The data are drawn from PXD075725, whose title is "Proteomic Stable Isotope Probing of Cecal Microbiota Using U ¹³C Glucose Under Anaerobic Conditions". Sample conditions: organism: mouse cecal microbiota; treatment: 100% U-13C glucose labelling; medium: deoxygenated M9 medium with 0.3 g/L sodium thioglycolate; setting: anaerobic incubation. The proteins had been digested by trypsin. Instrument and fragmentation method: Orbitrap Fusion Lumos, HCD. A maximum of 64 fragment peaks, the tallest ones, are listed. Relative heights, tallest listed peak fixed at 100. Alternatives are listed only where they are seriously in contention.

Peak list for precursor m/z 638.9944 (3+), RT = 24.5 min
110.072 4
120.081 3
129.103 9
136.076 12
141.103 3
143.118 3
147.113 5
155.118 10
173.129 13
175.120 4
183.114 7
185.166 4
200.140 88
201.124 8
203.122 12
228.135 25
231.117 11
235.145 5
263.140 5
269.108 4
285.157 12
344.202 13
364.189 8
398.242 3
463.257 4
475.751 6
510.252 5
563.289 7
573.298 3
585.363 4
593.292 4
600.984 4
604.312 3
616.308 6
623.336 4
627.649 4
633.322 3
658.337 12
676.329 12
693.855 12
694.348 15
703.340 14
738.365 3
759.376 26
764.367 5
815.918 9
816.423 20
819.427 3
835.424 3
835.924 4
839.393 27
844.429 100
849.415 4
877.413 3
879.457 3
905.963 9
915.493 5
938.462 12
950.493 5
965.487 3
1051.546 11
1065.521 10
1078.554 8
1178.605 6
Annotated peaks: y1 175.120, y5 593.292, y8 879.457, y9 950.493, y9^2+ 475.751, y10 1065.521, y11 1178.605, y12^2+ 658.337, y13^2+ 693.855, y14^2+ 759.376, y15^2+ 815.918, y16^2+ 844.429, y16^3+ 563.289, y17^3+ 600.984, b2 228.135, b3 285.157, b4 398.242, b9 965.487, y6-H2O 676.329, y16-H2O^2+ 835.424, b10-NH3^2+ 510.252, a2 200.140, precursor-NH3^3+ 633.322, H immonium 110.072, y16-H2O^2+ iso1 835.924
Proposed sequence: NIGIMAHIDAGKTTTSER
Estimated confidence: 99%
Modified residues: none | Error: -0.8 ppm | Bond coverage: 12 of 17 | Precursor neutral mass: 1913.961 Da | Residues the ladder does not order: G11-T13, T14-E17